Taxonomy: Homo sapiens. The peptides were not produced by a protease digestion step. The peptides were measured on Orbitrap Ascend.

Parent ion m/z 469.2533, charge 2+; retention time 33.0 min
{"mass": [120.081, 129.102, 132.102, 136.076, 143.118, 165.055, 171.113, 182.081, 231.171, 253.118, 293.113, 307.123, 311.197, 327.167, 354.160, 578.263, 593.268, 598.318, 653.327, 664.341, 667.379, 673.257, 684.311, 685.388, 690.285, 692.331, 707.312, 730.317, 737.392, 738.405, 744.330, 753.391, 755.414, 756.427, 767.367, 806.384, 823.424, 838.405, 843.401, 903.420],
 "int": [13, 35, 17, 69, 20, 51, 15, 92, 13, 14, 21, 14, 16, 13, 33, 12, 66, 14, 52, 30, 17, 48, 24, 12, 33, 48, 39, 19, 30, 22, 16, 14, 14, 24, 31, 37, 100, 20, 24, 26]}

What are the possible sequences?
GKVVEATAY
Assignment confidence: 99%

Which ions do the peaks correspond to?
| m/z | ion |
|---|---|
| 136.076 | imm. Y |
| 182.081 | y1 |
| 253.118 | y2 |
| 667.379 | b7-H2O |
| 685.388 | b7 |
| 756.427 | b8 |

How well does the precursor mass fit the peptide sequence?
A theoretical m/z of 469.2531 puts the error at +0.4 ppm.

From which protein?
Mast/stem cell growth factor receptor Kit (KIT, P10721), residues 601 to 609.

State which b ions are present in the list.
b7 and b8.

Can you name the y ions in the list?
y1 and y2.